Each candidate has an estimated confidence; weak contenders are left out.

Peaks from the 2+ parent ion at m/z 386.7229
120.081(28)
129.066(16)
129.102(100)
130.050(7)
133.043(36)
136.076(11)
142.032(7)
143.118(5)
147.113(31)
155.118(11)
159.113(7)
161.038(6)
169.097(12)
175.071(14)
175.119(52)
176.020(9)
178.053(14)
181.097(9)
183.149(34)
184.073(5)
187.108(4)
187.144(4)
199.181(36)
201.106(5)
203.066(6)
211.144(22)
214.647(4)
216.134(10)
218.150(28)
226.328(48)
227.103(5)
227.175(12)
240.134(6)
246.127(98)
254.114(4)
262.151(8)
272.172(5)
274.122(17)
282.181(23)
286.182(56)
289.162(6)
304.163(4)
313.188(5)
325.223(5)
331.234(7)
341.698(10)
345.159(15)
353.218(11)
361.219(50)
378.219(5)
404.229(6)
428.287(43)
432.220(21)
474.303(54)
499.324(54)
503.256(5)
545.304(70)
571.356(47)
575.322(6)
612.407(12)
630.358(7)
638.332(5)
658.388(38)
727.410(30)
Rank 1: NSPLVSR
Assignment confidence: 0.80
Peak assignments:
  175.119 y1
  184.073 b2-H2O
  262.151 y2
  286.182 y5 2+
  361.219 y3
  474.303 y4
  571.356 y5
  658.388 y6
Likely also present: C(+57.02)LAALPK (2+, m/z 386.72): y1 147.113, b2 274.122, b3 345.159, y4 428.287, y5 499.324, y6 612.407

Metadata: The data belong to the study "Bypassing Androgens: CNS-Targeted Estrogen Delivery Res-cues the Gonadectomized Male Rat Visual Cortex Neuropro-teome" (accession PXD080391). In terms of species, the sample is from Rattus norvegicus. The peptides come from proteins digested with trypsin. Acquisition was done on Orbitrap Exploris 480.